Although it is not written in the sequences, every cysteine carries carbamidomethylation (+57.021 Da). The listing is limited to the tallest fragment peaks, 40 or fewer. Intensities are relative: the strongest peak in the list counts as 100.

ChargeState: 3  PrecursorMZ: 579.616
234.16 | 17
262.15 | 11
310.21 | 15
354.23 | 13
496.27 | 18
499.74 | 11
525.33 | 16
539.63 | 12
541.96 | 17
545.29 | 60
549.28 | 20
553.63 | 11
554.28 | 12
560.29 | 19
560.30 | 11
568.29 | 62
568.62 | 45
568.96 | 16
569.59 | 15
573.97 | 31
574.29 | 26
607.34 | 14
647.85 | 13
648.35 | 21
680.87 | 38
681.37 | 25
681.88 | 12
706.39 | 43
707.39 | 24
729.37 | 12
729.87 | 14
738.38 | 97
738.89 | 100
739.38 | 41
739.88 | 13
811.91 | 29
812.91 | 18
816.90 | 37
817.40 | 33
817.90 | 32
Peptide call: NFDFQNHKPLEGKY, 0.99
Mods: none
Elemental formula: C80H113N21O23
Intensity explained: 31%
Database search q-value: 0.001
From protein: Cyclin-dependent kinase inhibitor 1B (CDKN1B, P46527)
Protein positions: 61-74
Organism: Homo sapiens
Measured neutral mass: 1735.826 Da
Matched peaks:
234.16 | 17 = a2
262.15 | 11 = b2
310.21 | 15 = y2
354.23 | 13 = ?
496.27 | 18 = y4
499.74 | 11 = ?
525.33 | 16 = ?
539.63 | 12 = ?
541.96 | 17 = ?
545.29 | 60 = ?
549.28 | 20 = ?
553.63 | 11 = ?
554.28 | 12 = ?
560.29 | 19 = ?
560.30 | 11 = ?
568.29 | 62 = ?
568.62 | 45 = ?
568.96 | 16 = ?
569.59 | 15 = ?
573.97 | 31 = precursor-H2O+++
574.29 | 26 = ?
607.34 | 14 = y10++
647.85 | 13 = ?
648.35 | 21 = ?
680.87 | 38 = y11++
681.37 | 25 = ?
681.88 | 12 = ?
706.39 | 43 = y6
707.39 | 24 = y6 isotope
729.37 | 12 = ?
729.87 | 14 = ?
738.38 | 97 = y12++
738.89 | 100 = ?
739.38 | 41 = ?
739.88 | 13 = ?
811.91 | 29 = y13++
812.91 | 18 = ?
816.90 | 37 = ?
817.40 | 33 = ?
817.90 | 32 = ?

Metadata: Sample origin: Homo sapiens. Conditions of this sample: material: neural retina; clinical group: healthy (no visual impairment). Proteolytic enzyme: chymotrypsin. The experiment used timsTOF Pro 2 as its mass spectrometer. Fragment tolerance: 0.5 m/z.